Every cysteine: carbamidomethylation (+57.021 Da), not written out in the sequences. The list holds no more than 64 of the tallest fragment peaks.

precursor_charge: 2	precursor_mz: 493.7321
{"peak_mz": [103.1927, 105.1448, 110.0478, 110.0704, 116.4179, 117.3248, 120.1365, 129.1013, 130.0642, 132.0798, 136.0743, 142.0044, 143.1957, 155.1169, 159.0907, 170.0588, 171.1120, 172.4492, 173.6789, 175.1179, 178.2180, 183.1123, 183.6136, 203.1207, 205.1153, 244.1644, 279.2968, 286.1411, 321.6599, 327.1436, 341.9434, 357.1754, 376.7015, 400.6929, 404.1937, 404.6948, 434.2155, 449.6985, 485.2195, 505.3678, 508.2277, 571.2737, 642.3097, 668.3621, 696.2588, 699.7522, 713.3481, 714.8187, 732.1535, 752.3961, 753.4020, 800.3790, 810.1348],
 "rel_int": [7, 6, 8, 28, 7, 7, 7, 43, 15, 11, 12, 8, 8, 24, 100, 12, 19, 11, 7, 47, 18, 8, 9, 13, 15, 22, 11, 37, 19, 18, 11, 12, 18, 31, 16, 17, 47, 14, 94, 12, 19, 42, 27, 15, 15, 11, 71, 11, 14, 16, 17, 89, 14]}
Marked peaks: y1 (175.1179), y3 (434.2155), y4 (571.2737), y4++ (286.1411), y5 (642.3097), y5++ (321.6599), y6 (713.3481), y6++ (357.1754), y7 (800.3790), y7++ (400.6929), b3-H2O (327.1436), precursor-NH3++ (485.2195), immonium H (110.0704), immonium W (159.0907)
Assignment: WSAAHCVR (0.99)
Mods: only the fixed ones; Formula: C42H63N15O11S; Calculated mass: 985.4552 Da; Backbone bonds with an ion: 6 of 7; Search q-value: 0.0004; Species: Flavobacterium johnsoniae; Residues the ladder does not order: C6-V7

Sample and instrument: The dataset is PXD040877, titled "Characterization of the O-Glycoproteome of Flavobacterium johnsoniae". Sampled organism(s): Flavobacterium johnsoniae UW101. Sample conditions: strain: UW101; material: soluble fraction; extract: SDS-PAGE gel bands, trypsin digest. Digestion was done with trypsin. Run on Orbitrap Fusion Lumos.